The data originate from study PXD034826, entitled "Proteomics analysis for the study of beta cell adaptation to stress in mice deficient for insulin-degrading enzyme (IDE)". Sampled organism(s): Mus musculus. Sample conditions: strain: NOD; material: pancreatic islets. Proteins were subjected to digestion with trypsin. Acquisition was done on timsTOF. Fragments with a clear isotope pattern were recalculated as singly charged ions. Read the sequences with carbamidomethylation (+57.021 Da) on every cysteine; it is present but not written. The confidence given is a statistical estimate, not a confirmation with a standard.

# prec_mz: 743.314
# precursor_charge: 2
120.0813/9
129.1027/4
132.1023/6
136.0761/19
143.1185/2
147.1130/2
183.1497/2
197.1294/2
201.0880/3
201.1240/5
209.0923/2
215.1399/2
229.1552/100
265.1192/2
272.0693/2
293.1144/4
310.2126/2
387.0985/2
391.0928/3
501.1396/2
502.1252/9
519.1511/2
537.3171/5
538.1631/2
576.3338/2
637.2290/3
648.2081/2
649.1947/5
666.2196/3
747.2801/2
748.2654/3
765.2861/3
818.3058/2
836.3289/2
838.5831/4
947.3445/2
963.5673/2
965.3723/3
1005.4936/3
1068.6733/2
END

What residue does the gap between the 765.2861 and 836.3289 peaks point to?
With a residue mass of 71.0371, alanine (A) matches the gap of 71.0428.

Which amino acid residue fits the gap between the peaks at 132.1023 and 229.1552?
The interval measures 97.0529 and matches proline (P), residue mass 97.0528.

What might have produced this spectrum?
QCDDFVAEYEPL (99%)

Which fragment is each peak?
120.08 -> imm F | 132.10 -> y1 | 136.08 -> imm Y | 201.09 -> int(AE) | 229.16 -> y2 | 265.12 -> int(EY-CO) | 272.07 -> b2-NH3 | 293.11 -> int(EY) | 387.10 -> b3-NH3 | 391.09 -> int(CDD) | 501.14 -> b4-H2O | 502.13 -> b4-NH3 | 519.15 -> b4 | 538.16 -> int(CDDF) | 648.21 -> b5-H2O | 649.19 -> b5-NH3 | 666.22 -> b5 | 747.28 -> b6-H2O | 748.27 -> b6-NH3 | 765.29 -> b6 | 836.33 -> b7 | 965.37 -> b8

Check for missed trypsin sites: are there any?
There are none.

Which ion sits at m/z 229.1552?
At m/z 229.1552 the ion is y2, which denotes the last 2 residues (PL), charge 1+.

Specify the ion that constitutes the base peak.
Peak at m/z 229.1552, assigned y2: the last 2 residues (PL), charge 1+.